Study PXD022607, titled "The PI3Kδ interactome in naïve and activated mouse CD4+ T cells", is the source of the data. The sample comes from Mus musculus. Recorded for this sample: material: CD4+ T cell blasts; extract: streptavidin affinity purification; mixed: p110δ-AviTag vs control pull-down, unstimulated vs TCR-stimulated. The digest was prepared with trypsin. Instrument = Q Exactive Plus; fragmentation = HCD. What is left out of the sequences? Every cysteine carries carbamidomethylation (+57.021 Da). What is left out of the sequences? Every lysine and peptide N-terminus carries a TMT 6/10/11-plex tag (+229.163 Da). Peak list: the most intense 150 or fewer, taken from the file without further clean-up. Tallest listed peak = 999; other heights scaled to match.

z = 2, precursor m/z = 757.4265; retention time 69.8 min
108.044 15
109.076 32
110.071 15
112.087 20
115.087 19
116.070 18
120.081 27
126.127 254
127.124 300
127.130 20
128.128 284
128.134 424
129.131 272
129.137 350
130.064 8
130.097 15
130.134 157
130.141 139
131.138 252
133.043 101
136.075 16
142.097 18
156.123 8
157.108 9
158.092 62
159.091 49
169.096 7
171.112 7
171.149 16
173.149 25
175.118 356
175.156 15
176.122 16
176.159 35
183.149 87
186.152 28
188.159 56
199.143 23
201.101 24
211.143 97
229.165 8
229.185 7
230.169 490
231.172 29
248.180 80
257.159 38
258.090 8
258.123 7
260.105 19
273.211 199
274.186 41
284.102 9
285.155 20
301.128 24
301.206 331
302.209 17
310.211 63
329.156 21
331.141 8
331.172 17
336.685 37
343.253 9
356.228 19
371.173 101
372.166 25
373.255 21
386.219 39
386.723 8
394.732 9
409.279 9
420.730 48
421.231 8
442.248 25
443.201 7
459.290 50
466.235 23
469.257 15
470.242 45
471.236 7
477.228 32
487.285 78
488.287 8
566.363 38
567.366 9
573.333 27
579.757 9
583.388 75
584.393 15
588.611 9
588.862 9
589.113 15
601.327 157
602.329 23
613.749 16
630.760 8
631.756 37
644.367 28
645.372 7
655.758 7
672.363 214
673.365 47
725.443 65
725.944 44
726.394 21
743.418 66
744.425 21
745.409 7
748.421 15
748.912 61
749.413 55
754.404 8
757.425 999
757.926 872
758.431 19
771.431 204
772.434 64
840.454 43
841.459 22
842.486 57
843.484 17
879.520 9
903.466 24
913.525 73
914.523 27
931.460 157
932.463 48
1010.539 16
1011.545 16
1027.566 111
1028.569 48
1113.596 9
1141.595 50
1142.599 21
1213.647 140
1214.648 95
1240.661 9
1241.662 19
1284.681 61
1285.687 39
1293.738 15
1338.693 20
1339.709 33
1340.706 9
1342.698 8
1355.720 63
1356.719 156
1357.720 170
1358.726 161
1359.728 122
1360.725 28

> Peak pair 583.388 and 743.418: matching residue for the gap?
The observed gap, 160.030, agrees with the residue mass of cysteine (C) with carbamidomethylation, 160.031.

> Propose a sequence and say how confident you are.
AWNAVCPLVVR
Chance of being right: 99%

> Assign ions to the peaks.
* 175.118 = y1
* 274.186 = y2
* 373.255 = y3
* 583.388 = y5
* 743.418 = y6
* 842.486 = y7
* 913.525 = y8
* 1027.566 = y9
* 1213.647 = y10
* 301.206 = b1
* 487.285 = b2
* 601.327 = b3
* 672.363 = b4
* 771.431 = b5
* 931.460 = b6
* 1141.595 = b8
* 1240.661 = b9
* 157.108 = y1-H2O
* 158.092 = y1-NH3
* 257.159 = y2-NH3
* 356.228 = y3-NH3
* 566.363 = y5-NH3
* 726.394 = y6-NH3
* 1010.539 = y9-NH3
* 754.404 = b5-NH3
* 273.211 = a1
* 459.290 = a2
* 573.333 = a3
* 644.367 = a4
* 903.466 = a6
* 1113.596 = a8
* 748.421 = precursor-H2O^2
* 748.912 = precursor-NH3^2
* 757.425 = precursor^2
* 171.112 = int(AV)
* 171.149 = int(VV-CO)
* 183.149 = int(PL-CO)
* 199.143 = int(VV)
* 211.143 = int(PL)
* 258.090 = int(CP)
* 260.105 = int(VC)
* 285.155 = int(NAV)
* 301.128 = int(WN)
* 310.211 = int(PLV)
* 331.141 = int(AVC)
* 371.173 = int(CPL)
* 372.166 = int(WNA)
* 409.279 = int(PLVV)
* 470.242 = int(VCPL)
* 471.236 = int(WNAV)
* 112.087 = imm R-NH3
* 133.043 = imm C(cam)
* 159.091 = imm W
* 230.169 = cleaved tag
* 126.127 = tag reporter
* 127.124 = tag reporter
* 127.130 = tag reporter
* 128.128 = tag reporter
* 128.134 = tag reporter
* 129.131 = tag reporter
* 129.137 = tag reporter
* 130.134 = tag reporter
* 130.141 = tag reporter
* 131.138 = tag reporter
* 176.122 = y1 iso1
* 231.172 = cleaved tag iso1
* 302.209 = b1 iso1
* 488.287 = b2 iso1
* 567.366 = y5-NH3 iso1
* 584.393 = y5 iso1
* 602.329 = b3 iso1
* 645.372 = a4 iso1
* 673.365 = b4 iso1
* 744.425 = y6 iso1
* 749.413 = precursor-NH3^2 iso1
* 757.926 = precursor^2 iso1
* 758.431 = precursor^2 iso2
* 772.434 = b5 iso1
* 843.484 = y7 iso1
* 914.523 = y8 iso1
* 932.463 = b6 iso1
* 1011.545 = y9-NH3 iso1
* 1028.569 = y9 iso1
* 1142.599 = b8 iso1
* 1214.648 = y10 iso1

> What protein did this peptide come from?
CYFIP-related Rac1 interactor A (Cyria, Q8BHZ0), residues 78 to 88.